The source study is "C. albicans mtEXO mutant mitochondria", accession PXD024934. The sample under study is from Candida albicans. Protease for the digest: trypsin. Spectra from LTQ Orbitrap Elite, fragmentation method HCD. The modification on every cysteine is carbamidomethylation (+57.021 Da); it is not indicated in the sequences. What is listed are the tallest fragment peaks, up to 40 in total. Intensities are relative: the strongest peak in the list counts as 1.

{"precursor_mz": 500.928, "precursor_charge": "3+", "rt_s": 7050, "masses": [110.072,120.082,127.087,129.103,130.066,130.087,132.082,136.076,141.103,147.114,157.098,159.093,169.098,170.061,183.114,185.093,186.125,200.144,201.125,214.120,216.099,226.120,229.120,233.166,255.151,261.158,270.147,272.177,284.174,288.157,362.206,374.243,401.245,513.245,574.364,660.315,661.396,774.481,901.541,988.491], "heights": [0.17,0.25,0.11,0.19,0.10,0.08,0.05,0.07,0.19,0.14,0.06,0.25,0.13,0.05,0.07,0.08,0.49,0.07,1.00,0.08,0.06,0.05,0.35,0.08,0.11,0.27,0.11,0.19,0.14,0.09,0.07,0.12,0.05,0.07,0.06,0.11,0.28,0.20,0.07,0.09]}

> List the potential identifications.
NVWLTNLFNDHK [99%]

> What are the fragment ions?
immonium H 110.072
immonium F 120.082
y1-H2O 129.103
y1-NH3 130.087
y1 147.114
immonium W 159.093
a2 186.125
b2 214.120
y2 284.174
y4 513.245
y5 660.315
y8 988.491
Further peaks fit a co-eluting peptide: DLLSSIINK, 2+, precursor 501.80. Ions: b2 229.120, y2 261.158, y3 374.243, y5 574.364, y6 661.396, y7 774.481